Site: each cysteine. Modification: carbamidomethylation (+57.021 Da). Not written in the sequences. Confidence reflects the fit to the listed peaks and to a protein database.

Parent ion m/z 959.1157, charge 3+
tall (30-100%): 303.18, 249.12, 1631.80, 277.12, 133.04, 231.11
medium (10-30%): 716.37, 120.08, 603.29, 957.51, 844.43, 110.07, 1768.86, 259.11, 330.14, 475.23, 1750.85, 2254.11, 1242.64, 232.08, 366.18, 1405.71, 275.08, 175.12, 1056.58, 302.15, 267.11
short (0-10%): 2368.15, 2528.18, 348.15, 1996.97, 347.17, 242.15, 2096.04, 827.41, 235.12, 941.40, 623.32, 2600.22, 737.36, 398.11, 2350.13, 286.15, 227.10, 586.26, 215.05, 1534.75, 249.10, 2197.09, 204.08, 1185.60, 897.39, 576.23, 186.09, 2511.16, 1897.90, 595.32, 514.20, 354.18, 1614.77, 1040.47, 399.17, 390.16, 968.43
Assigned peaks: y1 +R at 175.12, y2 +Q at 303.18, y4 +GD at 475.23, y5 +Q at 603.29, y5²⁺ at 302.15, y6 +L at 716.37, y7 +Q at 844.43, y8 +L at 957.51, y9 +V at 1056.58, y11 +GE at 1242.64, y12 +Y at 1405.71, y13 +E at 1534.75, y14 +P at 1631.80, y15 +H at 1768.86, y16 +E at 1897.90, y17 +V at 1996.97, y18 +V at 2096.04, y19 +T at 2197.09, y20 +G at 2254.11, y21 +N at 2368.15, y22 +C at 2528.18, b2 +EF at 277.12, b3 +A at 348.15, y2-NH3 at 286.15, y5-NH3 at 586.26, y7-NH3 at 827.41, y14-NH3 at 1614.77, y15-H2O at 1750.85, y21-H2O at 2350.13, y22-NH3 at 2511.16, b2-H2O at 259.11, b3-H2O at 330.14, a2 at 249.12, internal AC-CO at 204.08, internal PE at 227.10, internal AC at 232.08, internal HP at 235.12, internal LQ at 242.15, internal EH-H2O at 249.10, internal EH at 267.11, internal CN at 275.08, internal VEH at 366.18, internal PEY at 390.16, internal PEYGE at 576.23, Imm-H at 110.07, Imm-F at 120.08, Imm-C(cam) at 133.04
Match: EFACNGTVVEHPEYGEVLQLQGDQR 0.99
Modifications: only the fixed ones
Chemical formula: C123H187N35O43S
Monoisotopic mass: 2874.3243 Da
Explained intensity: 87%
Cleavages seen: 21 of 24
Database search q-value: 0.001
Taxon: Spodoptera frugiperda
Measured neutral mass: 2874.325 Da

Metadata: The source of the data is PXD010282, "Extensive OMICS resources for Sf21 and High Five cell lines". Species listed for the study: Spodoptera frugiperda and Trichoplusia ni. Sample conditions: strain: Sf21; material: cells; extract: tryptic peptides, high pH reversed-phase prefractionated; method: MaxQuant Andromeda peak list, HCD FTMS. Enzyme: trypsin. Fragment peaks have been charge-reduced to 1+ wherever their charge could be determined.